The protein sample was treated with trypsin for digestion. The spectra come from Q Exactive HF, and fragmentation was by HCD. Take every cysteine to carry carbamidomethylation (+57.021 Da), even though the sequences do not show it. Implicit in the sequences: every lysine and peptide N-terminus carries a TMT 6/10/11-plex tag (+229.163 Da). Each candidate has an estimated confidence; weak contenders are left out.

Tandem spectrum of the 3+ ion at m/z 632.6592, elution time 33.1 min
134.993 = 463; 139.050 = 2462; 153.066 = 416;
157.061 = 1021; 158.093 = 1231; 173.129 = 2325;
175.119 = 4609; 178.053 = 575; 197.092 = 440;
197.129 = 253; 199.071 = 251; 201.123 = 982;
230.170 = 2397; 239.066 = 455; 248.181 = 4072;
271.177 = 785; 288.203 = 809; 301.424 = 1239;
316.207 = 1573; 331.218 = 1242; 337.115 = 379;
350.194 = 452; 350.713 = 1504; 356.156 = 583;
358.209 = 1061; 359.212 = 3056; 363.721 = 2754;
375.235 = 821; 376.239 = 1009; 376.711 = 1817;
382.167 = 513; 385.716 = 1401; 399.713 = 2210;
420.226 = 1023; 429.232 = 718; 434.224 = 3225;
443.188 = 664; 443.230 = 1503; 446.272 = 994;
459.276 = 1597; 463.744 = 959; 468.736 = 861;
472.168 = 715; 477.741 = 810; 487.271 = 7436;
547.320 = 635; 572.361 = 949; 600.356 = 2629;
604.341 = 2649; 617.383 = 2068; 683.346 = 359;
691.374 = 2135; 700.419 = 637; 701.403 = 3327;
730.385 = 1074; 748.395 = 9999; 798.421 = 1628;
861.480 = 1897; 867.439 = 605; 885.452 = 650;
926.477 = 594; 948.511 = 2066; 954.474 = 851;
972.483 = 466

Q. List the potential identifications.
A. EQLM(ox)NSSLGSGTASLR
Match confidence: 90%

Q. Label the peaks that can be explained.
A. 748.395 (y8); 487.271 (b2); 175.119 (y1); 359.212 (b1); 604.341 (y6); 600.356 (b3); 230.170 (tag ion); 173.129 (int. SL-28); 691.374 (y7); 948.511 (y10); 861.480 (y9); 459.276 (a2); 331.218 (a1); 158.093 (y1-17); 730.385 (y8-18); 358.209 (y3-17); 446.272 (y4); 201.123 (int. SL); 572.361 (a3); 375.235 (y3); 288.203 (y2); 271.177 (y2-17); 547.320 (y5)

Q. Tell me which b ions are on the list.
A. b1, b2 and b3.

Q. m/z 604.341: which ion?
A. m/z 604.341 is due to y6, that is, the last 6 residues (GTASLR), charge 1+.